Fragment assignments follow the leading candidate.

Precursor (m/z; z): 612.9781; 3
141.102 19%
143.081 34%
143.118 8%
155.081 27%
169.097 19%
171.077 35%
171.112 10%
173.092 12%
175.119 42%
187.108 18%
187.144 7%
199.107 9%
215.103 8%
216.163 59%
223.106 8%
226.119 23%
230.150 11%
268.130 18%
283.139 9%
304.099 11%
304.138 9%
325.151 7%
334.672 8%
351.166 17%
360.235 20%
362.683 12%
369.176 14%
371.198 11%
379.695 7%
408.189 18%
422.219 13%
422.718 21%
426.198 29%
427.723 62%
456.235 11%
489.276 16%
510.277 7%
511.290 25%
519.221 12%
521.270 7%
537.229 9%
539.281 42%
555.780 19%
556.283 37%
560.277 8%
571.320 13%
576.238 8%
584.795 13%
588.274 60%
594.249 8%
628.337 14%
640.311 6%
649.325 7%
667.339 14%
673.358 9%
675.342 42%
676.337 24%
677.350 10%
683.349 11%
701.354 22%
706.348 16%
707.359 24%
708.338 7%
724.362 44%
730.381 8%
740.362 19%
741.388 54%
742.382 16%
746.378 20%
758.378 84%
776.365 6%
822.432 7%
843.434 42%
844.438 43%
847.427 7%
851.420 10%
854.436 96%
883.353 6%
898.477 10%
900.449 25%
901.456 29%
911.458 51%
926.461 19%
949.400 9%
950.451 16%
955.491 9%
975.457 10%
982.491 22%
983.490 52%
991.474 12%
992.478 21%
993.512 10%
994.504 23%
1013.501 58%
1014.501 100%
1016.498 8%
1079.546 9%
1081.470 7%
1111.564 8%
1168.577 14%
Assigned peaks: y(1) at 175.119, y(5) at 571.320, y(6) at 628.337, y(7) at 741.388, y(7)++ at 371.198, y(8) at 854.436, y(8)++ at 427.723, y(9) at 911.458, y(9)++ at 456.235, y(10) at 982.491, y(11) at 1079.546, b(6) at 588.274, b(7) at 701.354, b(8) at 758.378, b(8)++ at 379.695, b(10) at 926.461, b(11) at 983.490, y(7)-NH3 at 724.362, y(7)-NH3++ at 362.683, y(12)-NH3++ at 560.277, b(7)-H2O at 683.349, b(8)-H2O at 740.362, a(7) at 673.358, a(8) at 730.381, a(10) at 898.477, a(11) at 955.491, int GPA at 226.119, int GPAG at 283.139
Matches:
* RGSTGEIGPAGP(ox)P(ox)GP(ox)P(ox)GLR: likely, 75%

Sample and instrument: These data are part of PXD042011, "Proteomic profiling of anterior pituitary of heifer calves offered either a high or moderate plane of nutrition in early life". Organism: Bos taurus. The digesting enzyme was trypsin. Setup: Q Exactive HF, HCD.